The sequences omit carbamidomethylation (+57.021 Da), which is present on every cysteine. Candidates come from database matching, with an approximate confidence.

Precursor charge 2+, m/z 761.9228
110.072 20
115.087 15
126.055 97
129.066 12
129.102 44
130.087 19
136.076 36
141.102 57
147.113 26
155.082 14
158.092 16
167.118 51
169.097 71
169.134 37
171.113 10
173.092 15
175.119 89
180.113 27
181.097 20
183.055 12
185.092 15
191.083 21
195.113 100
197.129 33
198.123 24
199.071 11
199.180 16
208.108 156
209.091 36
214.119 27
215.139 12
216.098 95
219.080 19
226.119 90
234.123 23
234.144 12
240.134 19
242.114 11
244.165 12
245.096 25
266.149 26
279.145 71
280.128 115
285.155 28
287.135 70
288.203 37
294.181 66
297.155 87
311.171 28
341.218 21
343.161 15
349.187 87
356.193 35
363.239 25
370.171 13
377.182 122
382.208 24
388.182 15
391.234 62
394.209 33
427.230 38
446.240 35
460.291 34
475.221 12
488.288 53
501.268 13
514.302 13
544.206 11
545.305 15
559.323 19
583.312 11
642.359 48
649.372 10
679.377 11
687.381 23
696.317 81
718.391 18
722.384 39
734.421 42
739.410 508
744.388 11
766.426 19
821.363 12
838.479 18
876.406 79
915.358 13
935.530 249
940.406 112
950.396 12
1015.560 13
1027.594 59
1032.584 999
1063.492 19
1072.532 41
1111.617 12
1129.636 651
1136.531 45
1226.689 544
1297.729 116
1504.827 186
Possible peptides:
1) QPAPPPPVPPPTTAR - secure, 99%
Precursor error: +0.4 ppm
Protein's organism: Spodoptera frugiperda
Stretches of unproven order: Q1-P2, P11-A14
Assigned peaks: 141.10 = PA-CO internal | 155.08 = TA-H2O internal | 158.09 = y1-NH3 | 167.12 = PP-CO internal | 169.10 = PA internal | 169.13 = PV-CO internal | 173.09 = TA internal | 175.12 = y1 | 195.11 = PP internal | 197.13 = PV internal | 198.12 = a2 | 208.11 = b2-H2O | 209.09 = b2-NH3 | 226.12 = b2 | 266.15 = PAP internal | 279.15 = b3-H2O | 280.13 = b3-NH3 | 294.18 = PPV internal | 297.16 = b3 | 377.18 = b4-NH3 | 391.23 = PPPV internal | 394.21 = b4 | 488.29 = PPPPV internal | 545.31 = y5 | 642.36 = y6 | 649.37 = y13 2+ | 722.38 = y7-NH3 | 739.41 = y7 | 766.43 = b8-H2O | 838.48 = y8 | 935.53 = y9 | 1015.56 = y10-NH3 | 1032.58 = y10 | 1111.62 = y11-H2O | 1129.64 = y11 | 1226.69 = y12 | 1297.73 = y13

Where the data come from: The study covers Spodoptera frugiperda and Trichoplusia ni. Proteogenomic resource study building genome assemblies and gene predictions for the insect cell lines Sf21 (Spodoptera frugiperda) and High Five (Trichoplusia ni). Deep proteomes of each cell line were acquired to validate predicted genes; there is no experimental treatment. The peptides result from digestion with trypsin. Where isotope peaks gave a fragment's charge, it was converted to its singly charged m/z.